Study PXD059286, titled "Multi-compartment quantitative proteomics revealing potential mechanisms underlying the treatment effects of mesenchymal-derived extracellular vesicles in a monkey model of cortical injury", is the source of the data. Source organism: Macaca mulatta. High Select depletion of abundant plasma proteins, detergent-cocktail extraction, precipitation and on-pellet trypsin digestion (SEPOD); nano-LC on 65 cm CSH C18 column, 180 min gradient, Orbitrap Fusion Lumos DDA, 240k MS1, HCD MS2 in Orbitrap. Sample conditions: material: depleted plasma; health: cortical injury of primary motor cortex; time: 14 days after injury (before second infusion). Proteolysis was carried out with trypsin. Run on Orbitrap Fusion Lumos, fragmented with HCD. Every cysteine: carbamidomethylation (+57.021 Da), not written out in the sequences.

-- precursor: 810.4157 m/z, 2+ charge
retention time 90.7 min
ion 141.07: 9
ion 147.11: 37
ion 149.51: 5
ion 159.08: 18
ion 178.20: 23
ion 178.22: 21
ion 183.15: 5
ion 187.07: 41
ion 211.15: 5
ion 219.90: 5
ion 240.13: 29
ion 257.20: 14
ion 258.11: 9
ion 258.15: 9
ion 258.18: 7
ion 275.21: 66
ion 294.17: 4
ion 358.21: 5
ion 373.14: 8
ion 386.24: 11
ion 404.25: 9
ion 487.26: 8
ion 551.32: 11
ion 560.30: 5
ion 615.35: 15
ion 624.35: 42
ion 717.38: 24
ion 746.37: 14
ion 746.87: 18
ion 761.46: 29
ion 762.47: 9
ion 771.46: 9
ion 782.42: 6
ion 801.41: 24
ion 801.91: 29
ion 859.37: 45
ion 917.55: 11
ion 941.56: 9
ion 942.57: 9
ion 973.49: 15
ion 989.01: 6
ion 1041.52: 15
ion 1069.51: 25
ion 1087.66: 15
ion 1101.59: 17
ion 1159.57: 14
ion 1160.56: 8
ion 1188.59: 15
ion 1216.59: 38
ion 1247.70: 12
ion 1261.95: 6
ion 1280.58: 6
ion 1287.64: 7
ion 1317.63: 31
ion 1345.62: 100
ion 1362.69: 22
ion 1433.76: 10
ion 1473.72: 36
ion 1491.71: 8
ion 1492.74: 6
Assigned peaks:
147.11 → y1
159.08 → a2
183.15 → internal-PL-CO
187.07 → b2
211.15 → internal-PL
240.13 → internal-EK-H2O
257.20 → y2-H2O
258.11 → b3
258.15 → internal-EK
258.18 → y2-NH3
275.21 → y2
358.21 → internal-PLF
373.14 → b4
386.24 → y3-H2O
404.25 → y3
487.26 → internal-PLFE
551.32 → y4
615.35 → y10-H2O++
624.35 → y10++
717.38 → y12++
761.46 → y6
801.41 → precursor-H2O++
801.91 → precursor-NH3++
859.37 → b8
917.55 → y7
1041.52 → a10
1069.51 → b10
1087.66 → y9
1188.59 → a11
1216.59 → b11
1247.70 → y10
1317.63 → a12
1345.62 → b12
1433.76 → y12
1473.72 → b13
Assignment: GEADCGLRPLFEKK
Match probability: 0.99
Mods: only the fixed ones; Calculated monoisotopic mass: 1618.8137 Da; Matched intensity: 76%; Bond coverage: 10 of 13; Peptide ends: one end was not made by the enzyme; Order not shown by the fragments: G1-E2, G6-L7, P9-L10